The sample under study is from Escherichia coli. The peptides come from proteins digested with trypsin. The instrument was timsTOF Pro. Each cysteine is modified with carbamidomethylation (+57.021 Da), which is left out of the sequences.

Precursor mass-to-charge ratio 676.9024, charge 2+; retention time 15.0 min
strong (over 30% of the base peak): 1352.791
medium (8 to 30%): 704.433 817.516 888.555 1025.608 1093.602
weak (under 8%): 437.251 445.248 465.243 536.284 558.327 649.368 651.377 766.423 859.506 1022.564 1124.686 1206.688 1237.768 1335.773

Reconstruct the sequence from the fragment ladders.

Neutral precursor mass: 1351.790 Da, from m/z 676.9024 at charge 2+.

Beginning at water plus a proton (19.018), read the y ions from the C-terminus:
y(n) 704.433: +685.415 = a gap that this step does not resolve
y(n) 817.516: +113.083 = L/I
y(n) 888.555: +71.039 = A
y(n) 1025.608: +137.053 = H
y(n) 1124.686: +99.078 = V
y(n) 1237.768: +113.082 = L/I
Going from the last y ion to the whole peptide (MH+): 115.03 = D

b series, N-terminal residue first, counted from a proton (1.007):
b(n) 465.243: +464.236 = a gap that this step does not resolve
b(n) 536.284: +71.041 = A
b(n) 649.368: +113.084 = L/I
b(n) 859.506: +210.138 = tentatively L/I + P, order unknown
b(n) 1022.564: +163.058 = Y
b(n) 1093.602: +71.038 = A
b(n) 1206.688: +113.086 = L/I
From the end of the b ladder to the whole peptide (MH+, less water): 128.10 = K

From these steps alone: DLVHAL(210.138 Da)YALK. L = Leu or Ile.

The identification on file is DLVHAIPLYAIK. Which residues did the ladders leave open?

PL weighs 210.137, for the gap of 210.138.
Its calculated mass is 1351.786 Da, and the precursor gives 1351.790.

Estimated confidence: 0.99
Fragment annotation: 1352.791 parent | 1025.608 y9 | 888.555 y8 | 704.433 y6 | 1093.602 b10 | 817.516 y7 | 1124.686 y10 | 649.368 b6 | 859.506 b8 | 536.284 b5 | 465.243 b4 | 1022.564 b9 | 1237.768 y11 | 558.327 internal-PLYAI | 1206.688 b11 | 437.251 a4 | 445.248 internal-PLYA